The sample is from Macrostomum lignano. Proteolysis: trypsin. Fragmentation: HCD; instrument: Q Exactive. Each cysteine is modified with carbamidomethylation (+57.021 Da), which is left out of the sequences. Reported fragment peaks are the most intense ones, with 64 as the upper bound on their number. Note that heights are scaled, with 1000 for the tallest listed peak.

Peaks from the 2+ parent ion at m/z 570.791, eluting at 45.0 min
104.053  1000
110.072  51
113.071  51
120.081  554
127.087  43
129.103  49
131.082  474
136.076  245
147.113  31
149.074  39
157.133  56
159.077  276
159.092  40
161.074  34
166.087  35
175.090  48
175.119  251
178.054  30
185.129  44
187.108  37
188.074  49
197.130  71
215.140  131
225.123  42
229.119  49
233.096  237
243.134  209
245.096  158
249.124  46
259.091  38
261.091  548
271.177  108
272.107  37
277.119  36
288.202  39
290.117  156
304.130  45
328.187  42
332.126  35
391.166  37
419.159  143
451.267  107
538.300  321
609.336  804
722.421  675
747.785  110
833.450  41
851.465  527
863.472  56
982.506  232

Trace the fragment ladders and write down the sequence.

The precursor at m/z 570.791, charge 2+, has a neutral mass of 1139.567 Da.

y series | from C-terminus | start H2O + H+ (19.018):
y1 175.119: +156.101 = R
y2 288.202: +113.083 = L/I
y3 451.267: +163.065 = Y
y4 538.300: +87.033 = S
y5 609.336: +71.036 = A
y6 722.421: +113.085 = L/I
y7 851.465: +129.044 = E
y8 982.506: +131.041 = M
Delta mass, final y ion to intact peptide (MH+): 158.07 = tentatively A + S, or G + T, order unknown

b series from the N-terminal end, starting value H+ (1.007):
b2 159.077: +158.070 = tentatively A + S, or G + T, order unknown
b3 290.117: +131.040 = M
b4 419.159: +129.042 = E

Putting the steps together: (158.070 Da)MELASYLR. This is not a full sequence. Read L as L or I.

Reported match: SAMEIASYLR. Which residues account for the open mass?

158.070 = SA (calculated 158.069)
The whole peptide comes to 1139.564 Da, against 1139.567 measured.

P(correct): 0.99
Annotation:
104.053  immonium M
131.082  a2
136.076  immonium Y
157.133  int IA-CO
159.077  b2
175.119  y1
185.129  int IA
215.140  int EI-CO
225.123  int EI-H2O
233.096  int ME-CO
243.134  int EI
261.091  int ME
271.177  y2-NH3
272.107  b3-H2O
288.202  y2
290.117  b3
332.126  int AME
391.166  a4
419.159  b4
451.267  y3
538.300  y4
609.336  y5
722.421  y6
833.450  y7-H2O
851.465  y7
982.506  y8